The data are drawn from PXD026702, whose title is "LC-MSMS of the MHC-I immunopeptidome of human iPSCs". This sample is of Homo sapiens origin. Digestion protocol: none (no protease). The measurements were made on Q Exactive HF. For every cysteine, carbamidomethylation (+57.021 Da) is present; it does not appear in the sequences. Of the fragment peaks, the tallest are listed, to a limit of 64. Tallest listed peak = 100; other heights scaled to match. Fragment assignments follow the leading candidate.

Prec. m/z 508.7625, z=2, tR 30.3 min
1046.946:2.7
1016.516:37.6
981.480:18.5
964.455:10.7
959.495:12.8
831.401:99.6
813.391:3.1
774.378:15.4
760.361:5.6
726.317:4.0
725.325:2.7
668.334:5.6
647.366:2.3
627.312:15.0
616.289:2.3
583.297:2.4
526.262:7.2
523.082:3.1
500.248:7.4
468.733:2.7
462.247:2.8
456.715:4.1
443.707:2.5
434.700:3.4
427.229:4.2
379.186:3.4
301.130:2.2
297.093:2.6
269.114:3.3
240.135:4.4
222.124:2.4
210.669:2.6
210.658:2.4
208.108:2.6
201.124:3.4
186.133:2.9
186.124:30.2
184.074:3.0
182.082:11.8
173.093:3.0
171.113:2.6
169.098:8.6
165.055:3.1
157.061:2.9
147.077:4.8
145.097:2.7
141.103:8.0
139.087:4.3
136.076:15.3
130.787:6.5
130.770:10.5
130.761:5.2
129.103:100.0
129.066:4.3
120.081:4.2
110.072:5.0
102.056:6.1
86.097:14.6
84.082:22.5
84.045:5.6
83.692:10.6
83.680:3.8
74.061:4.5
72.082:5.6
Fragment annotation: y(1) = 182.082, y(2) = 269.114, y(4) = 526.262, y(5) = 627.312, y(6) = 774.378, y(7) = 831.401, y(8) = 959.495, b(2) = 186.124, b(6) = 647.366, y(7)-H2O = 813.391, b(2)-NH3 = 169.098, parent-NH3²⁺ = 500.248, parent = 1016.516, int(GFTR) = 462.247, Imm-T = 74.061, Imm-K-NH3 = 84.082, Imm-F = 120.081, Imm-Y = 136.076
Sequence: GKGFTRTSY (95%)
Monoisotopic mass: 1015.5087 Da; Error: +1.7 ppm; Matched intensity: 49%; Cleavages seen: 8 of 8; Protein: Zinc finger protein with KRAB and SCAN domains 4 (ZKSCAN4, Q969J2); Residues: 521-529; Order not shown by the fragments: none